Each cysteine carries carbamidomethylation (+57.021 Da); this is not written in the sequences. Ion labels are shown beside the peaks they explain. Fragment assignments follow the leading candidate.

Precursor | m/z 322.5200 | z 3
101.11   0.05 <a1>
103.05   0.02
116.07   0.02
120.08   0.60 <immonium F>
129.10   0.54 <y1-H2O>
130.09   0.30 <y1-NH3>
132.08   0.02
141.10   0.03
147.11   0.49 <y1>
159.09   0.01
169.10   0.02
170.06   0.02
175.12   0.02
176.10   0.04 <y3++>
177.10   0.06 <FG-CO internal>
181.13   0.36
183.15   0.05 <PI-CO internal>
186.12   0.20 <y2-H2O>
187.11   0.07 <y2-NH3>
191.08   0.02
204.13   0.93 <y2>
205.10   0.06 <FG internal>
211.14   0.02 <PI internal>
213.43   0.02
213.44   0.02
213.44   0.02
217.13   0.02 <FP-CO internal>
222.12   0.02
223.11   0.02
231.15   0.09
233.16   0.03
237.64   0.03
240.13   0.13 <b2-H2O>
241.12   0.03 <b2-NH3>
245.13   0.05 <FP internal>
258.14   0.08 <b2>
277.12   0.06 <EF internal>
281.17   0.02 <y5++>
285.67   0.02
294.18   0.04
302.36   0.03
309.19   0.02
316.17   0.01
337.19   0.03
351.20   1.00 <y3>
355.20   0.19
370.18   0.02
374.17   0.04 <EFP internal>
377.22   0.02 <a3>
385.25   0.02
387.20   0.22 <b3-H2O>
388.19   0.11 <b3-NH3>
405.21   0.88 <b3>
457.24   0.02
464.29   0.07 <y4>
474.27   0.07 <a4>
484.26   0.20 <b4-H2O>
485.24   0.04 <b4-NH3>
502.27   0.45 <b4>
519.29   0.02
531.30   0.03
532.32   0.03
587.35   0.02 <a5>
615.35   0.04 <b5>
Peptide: KEFPIFGK
Estimated probability: 0.99
Chemical formula: C48H72N10O11; Calculated mass: 964.5382 Da; Backbone bonds with an ion: 6 of 7; Neutral mass: 964.538 Da; Cleavage: one end was not made by the enzyme; Residues whose order the peaks leave open: K1-E2

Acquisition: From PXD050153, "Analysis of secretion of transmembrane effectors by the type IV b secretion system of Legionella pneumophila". This sample is of Legionella pneumophila origin. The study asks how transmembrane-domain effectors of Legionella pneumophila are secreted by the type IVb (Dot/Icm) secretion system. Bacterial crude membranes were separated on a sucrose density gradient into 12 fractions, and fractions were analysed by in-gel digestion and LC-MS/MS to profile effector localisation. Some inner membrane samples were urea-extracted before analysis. Digestion: trypsin. Spectra were recorded on Q Exactive using HCD fragmentation.